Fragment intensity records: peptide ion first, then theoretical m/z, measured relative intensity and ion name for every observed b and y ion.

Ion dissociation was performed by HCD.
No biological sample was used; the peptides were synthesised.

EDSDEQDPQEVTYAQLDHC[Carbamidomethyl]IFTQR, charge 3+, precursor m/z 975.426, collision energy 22
576.18 : 6.2 <b5>
704.24 : 6.2 <b6>
776.37 : 6.2 <y12 2+>
819.26 : 12.5 <b7>
826.90 : 15.6 <y13 2+>
876.43 : 9.4 <y14 2+>
940.95 : 9.4 <y15 2+>
1053.51 : 100.0 <y17 2+>
1111.02 : 71.9 <y18 2+>
1175.05 : 28.1 <y19 2+>
1239.57 : 9.4 <y20 2+>
1297.08 : 9.4 <y21 2+>
1340.60 : 6.2 <y22 2+>

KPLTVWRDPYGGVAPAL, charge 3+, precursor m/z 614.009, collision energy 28
132.10 : 14.0 <y1>
203.14 : 2.0 <y2>
226.15 : 2.0 <b2>
300.19 : 36.0 <y3>
371.23 : 3.0 <y4>
539.36 : 1.0 <b5>
628.84 : 1.0 <b10 2+>
657.35 : 2.0 <b11 2+>
685.86 : 11.0 <b12 2+>
735.40 : 32.0 <b13 2+>
770.92 : 100.0 <b14 2+>
819.44 : 3.0 <b15 2+>
854.96 : 28.0 <b16 2+>
996.56 : 2.0 <b8>

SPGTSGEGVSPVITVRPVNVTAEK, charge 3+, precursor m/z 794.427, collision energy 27
147.11 : 10.0 <y1>
185.09 : 20.0 <b2>
343.16 : 30.0 <b4>
430.19 : 10.0 <b5>
616.26 : 10.0 <b7>
761.95 : 30.0 <y14 2+>
772.35 : 10.0 <b9>
805.47 : 70.0 <y15 2+>
855.00 : 20.0 <y16 2+>
883.51 : 90.0 <y17 2+>
948.03 : 30.0 <y18 2+>
976.54 : 80.0 <y19 2+>
1020.06 : 100.0 <y20 2+>
1070.58 : 20.0 <y21 2+>
1099.09 : 40.0 <y22 2+>